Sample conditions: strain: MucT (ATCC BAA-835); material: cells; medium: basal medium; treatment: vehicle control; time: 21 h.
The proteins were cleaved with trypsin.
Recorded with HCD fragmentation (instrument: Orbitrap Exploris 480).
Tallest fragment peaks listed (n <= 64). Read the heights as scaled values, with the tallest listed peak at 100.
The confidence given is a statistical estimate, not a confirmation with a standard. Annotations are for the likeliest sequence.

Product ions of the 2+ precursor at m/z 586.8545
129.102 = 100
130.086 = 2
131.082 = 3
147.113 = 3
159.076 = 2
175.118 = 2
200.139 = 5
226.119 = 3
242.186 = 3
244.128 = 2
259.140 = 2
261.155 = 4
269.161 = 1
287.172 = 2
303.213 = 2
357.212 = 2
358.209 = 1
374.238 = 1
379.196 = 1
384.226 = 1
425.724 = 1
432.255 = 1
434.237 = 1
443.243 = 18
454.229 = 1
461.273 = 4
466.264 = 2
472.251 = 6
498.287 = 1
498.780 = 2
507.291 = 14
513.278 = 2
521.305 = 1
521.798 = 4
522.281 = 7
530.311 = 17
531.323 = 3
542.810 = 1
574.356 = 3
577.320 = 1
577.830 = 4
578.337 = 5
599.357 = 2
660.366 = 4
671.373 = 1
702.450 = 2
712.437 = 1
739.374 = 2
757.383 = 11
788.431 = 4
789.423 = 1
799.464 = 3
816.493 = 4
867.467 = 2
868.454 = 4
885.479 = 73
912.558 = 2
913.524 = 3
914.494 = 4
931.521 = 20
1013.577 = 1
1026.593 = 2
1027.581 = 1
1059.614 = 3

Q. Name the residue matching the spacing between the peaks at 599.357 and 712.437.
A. Gap: 113.080 | Match: leucine or isoleucine (L/I) | Residue mass: 113.084

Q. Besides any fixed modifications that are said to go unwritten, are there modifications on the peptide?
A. The answer is no.

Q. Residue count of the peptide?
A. 10 residues long.

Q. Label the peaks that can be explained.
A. 147.113 y1+ +K; 261.155 y2+ +N; 374.238 y3+ +L; 461.273 y4+ +S; 574.356 y5+ +L; 702.450 y6+ +K; 816.493 y7+ +N; 931.521 y8+ +D; 466.264 y8++; 1059.614 y9+ +K; 530.311 y9++; 242.186 b2+ +IK; 357.212 b3+ +D; 599.357 b5+ +NK; 712.437 b6+ +L; 799.464 b7+ +S; 912.558 b8+ +L; 1026.593 b9+ +N; 129.102 y1-H2O+; 130.086 y1-NH3+; 244.128 y2-NH3+; 914.494 y8-NH3+; 521.305 y9-H2O++; 521.798 y9-NH3++; 454.229 b4-NH3+; 578.337 prec-NH3++

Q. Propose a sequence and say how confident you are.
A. IKDNKLSLNK
Estimated confidence: 0.99

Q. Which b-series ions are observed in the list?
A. b2, b3, b5, b6, b7, b8 and b9.

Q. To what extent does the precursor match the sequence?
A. Theory gives m/z 586.8535; the error is then +1.7 ppm.